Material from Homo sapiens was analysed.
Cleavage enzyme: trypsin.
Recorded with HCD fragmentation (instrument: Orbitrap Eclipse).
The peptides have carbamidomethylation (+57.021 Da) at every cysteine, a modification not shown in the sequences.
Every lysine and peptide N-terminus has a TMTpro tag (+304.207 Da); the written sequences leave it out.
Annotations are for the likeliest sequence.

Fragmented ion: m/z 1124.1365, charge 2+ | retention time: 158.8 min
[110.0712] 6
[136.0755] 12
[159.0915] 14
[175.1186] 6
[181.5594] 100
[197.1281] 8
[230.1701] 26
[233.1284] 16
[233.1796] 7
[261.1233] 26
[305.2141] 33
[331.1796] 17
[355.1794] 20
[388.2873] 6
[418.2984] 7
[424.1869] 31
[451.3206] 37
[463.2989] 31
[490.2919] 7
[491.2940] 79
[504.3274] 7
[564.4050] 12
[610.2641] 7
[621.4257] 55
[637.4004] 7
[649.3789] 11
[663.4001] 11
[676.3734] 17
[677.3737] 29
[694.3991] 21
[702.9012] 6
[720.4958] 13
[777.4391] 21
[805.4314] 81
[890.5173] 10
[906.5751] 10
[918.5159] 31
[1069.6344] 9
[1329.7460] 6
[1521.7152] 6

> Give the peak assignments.
451.32 y1
564.41 y2
621.43 y3
720.50 y4
906.58 y5
1069.63 y6
1329.75 y8
491.29 b1
677.37 b2
805.43 b3
918.52 b4
463.30 a1
649.38 a2
777.44 a3
890.52 a4
233.13 internal PY-CO
261.12 internal PY
424.19 internal PYY
610.26 internal PYYW
136.08 Imm-Y
159.09 Imm-W
305.21 whole tag

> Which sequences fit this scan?
WWQLPYYWVGIK
Probability correct: 99%

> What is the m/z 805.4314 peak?
The signal at m/z 805.4314 is annotated b3: the first 3 residues (WWQ), charge 1+.

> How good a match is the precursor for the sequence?
Taking 1124.1342 as the calculated m/z, the error equals +2.1 ppm.

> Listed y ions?
y1, y2, y3, y4, y5, y6 and y8.

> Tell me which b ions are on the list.
b1, b2, b3 and b4.